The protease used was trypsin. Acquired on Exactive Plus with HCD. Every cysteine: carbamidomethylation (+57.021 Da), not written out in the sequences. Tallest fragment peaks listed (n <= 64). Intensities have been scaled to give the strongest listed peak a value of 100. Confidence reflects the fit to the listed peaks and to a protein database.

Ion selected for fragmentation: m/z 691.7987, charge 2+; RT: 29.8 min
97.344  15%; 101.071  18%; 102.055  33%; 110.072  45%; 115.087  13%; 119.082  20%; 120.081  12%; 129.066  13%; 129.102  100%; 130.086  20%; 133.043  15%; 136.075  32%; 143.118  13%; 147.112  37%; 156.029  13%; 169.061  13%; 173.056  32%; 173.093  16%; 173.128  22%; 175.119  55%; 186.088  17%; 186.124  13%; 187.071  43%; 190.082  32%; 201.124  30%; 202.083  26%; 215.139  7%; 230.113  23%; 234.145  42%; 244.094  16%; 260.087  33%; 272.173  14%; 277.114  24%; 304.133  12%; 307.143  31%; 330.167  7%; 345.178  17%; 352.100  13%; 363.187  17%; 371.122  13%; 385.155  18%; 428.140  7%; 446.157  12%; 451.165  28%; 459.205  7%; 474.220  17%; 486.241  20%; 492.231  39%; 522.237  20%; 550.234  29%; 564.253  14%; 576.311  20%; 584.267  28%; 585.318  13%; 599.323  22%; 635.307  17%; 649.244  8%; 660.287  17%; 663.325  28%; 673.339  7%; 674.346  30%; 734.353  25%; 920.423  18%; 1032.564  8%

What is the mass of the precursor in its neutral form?
Applying (m/z − 1.00728) × 2 yields 1381.583 Da.

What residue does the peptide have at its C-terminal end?
Glycine (G).

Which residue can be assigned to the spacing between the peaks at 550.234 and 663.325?
The interval measures 113.091 and matches leucine or isoleucine (L/I), residue mass 113.084.

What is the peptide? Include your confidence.
VGM(ox)M(ox)VLAGEGESNG (prob. 99%)

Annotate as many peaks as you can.
190.08  y2
277.11  y3
649.24  y7
304.13  b3
451.17  b4
550.23  b5
663.33  b6
734.35  b7
920.42  b9
173.06  y2-17
260.09  y3-17
446.16  y5-17
599.32  b6-64
129.10  a2
522.24  a5
244.09  internal GEG
352.10  internal GM(ox)M(ox)
102.06  immonium E

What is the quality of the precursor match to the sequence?
The mass error is -1.8 ppm, as the calculated m/z is 691.8000.

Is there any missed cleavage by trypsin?
Missed cleavages: none.

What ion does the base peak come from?
You are looking at a2 at m/z 129.102, which corresponds to the first 2 residues (VG), charge 1+, minus CO.